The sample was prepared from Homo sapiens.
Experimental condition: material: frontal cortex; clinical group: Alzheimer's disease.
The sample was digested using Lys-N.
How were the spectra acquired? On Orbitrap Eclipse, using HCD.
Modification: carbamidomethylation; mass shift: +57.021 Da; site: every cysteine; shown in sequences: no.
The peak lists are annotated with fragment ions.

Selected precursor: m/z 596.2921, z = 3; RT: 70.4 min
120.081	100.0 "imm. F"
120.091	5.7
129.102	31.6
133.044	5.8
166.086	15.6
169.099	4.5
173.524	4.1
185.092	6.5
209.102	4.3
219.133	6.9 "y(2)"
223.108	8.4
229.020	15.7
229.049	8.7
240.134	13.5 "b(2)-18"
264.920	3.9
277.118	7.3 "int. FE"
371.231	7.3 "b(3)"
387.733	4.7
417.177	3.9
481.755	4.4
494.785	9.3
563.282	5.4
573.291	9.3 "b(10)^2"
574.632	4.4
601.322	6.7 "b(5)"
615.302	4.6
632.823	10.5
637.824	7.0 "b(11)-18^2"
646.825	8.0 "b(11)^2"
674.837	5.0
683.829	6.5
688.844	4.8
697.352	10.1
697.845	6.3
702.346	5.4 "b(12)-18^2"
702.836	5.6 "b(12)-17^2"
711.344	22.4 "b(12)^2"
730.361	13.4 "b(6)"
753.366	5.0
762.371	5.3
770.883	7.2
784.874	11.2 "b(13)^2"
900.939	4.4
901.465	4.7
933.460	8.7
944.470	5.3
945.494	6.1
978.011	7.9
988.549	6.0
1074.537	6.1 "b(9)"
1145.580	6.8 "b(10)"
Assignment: KELTEEKESAFEFLS [90%]
Molecular formula: C80H123N17O29
Precursor error: -7.1 ppm
Order taken from the database: K1-L3, T4-E5, K7-S9, L14-S15